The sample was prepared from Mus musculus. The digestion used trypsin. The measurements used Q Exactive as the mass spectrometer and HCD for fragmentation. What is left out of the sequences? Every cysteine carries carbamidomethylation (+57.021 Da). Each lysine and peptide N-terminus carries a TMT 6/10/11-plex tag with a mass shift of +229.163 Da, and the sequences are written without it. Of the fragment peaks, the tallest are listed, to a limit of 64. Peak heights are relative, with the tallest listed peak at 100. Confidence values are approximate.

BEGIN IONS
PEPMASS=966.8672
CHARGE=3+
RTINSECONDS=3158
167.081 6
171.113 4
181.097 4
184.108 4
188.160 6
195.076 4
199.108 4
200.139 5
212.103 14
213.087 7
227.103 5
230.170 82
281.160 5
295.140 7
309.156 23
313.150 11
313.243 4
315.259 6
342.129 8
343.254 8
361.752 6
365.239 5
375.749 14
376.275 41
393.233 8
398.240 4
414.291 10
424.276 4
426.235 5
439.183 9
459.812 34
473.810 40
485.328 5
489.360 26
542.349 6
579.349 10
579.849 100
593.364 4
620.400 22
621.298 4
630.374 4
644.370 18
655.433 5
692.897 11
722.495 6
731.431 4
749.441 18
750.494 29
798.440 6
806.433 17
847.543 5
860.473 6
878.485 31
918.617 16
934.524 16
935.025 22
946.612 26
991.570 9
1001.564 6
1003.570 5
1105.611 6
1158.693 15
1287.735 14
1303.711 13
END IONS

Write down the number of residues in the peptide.
The peptide has 19 residues.

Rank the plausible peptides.
YKPVPDEPPNPTNIEEMLK [confident, 99%]

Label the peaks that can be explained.
376.275: y1; 489.360: y2; 620.400: y3; 749.441: y4; 878.485: y5; 991.570: y6; 1105.611: y7; 1303.711: y9; 806.433: y12²⁺; 393.233: b1; 750.494: b2; 375.749: b2²⁺; 847.543: b3; 424.276: b3²⁺; 946.612: b4; 473.810: b4²⁺; 1158.693: b6; 579.849: b6²⁺; 1287.735: b7; 644.370: b7²⁺; 692.897: b8²⁺; 798.440: b10²⁺; 731.431: y4-H2O; 860.473: y5-H2O; 365.239: a1; 722.495: a2; 918.617: a4; 171.113: internal PT-CO; 181.097: internal PT-H2O; 184.108: internal PN-CO; 199.108: internal PT; 212.103: internal PN; 213.087: internal PD; 227.103: internal EP; 295.140: internal NPT-H2O; 309.156: internal PPN; 313.150: internal NPT; 342.129: internal PDE; 426.235: internal PTNI; 439.183: internal PDEP; 621.298: internal PPNPTN; 230.170: intact tag

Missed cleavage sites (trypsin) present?
No site was missed.

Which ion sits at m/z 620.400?
The m/z 620.400 peak is y3, meaning the last 3 residues (MLK), charge 1+.

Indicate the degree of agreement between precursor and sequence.
Expected m/z 966.8678; deviation -0.7 ppm.

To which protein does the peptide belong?
Tropomodulin-4 (Tmod4, Q9JLH8), residues 170 to 188.